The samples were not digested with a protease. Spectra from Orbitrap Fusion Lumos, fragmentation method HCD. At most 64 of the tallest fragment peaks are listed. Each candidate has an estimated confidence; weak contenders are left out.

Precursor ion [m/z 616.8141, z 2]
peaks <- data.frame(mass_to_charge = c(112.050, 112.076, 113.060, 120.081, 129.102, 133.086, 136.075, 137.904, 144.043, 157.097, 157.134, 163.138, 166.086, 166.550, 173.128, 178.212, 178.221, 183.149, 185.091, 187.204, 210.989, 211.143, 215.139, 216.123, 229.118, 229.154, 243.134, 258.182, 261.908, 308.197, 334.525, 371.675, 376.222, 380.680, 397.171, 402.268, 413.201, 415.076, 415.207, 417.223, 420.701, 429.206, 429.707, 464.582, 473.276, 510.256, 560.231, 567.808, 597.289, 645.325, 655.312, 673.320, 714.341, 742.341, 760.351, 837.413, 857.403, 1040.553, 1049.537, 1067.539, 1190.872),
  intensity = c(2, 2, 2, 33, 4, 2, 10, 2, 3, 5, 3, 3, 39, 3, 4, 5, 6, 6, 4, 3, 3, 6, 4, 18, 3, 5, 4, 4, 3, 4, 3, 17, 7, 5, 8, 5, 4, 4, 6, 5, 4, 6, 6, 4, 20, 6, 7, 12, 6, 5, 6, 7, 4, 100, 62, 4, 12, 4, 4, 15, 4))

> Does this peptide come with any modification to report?
No, there is none to report.

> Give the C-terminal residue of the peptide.
Residue: phenylalanine (F).

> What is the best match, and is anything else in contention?
YPSPDISPPIF (prob. 0.98)

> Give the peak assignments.
ion	m/z
y1 +F	166.086
y3 +PI	376.222
y4 +P	473.276
b5	560.231
b6 +I	673.320
b7 +S	760.351
b8 +P	857.403
b10 +PI	1067.539
b6-H2O	655.312
b7-H2O	742.341
b10-H2O	1049.537
a6	645.325
internal PS-CO	157.097
internal PI-CO	183.149
internal PS	185.091
internal PI	211.143
internal DI	229.118
internal PPI	308.197
internal PSPD	397.171
internal SPDI	413.201
internal PSPDI	510.256
internal PSPDIS	597.289
imm F	120.081
imm Y	136.075

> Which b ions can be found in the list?
b5, b6, b7, b8 and b10.

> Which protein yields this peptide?
Src-like-adapter (SLA, Q13239), residues 33 to 43.

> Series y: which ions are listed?
y1, y3 and y4.

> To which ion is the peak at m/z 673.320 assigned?
m/z 673.320 is assigned as b6, that is, the first 6 residues (YPSPDI), charge 1+.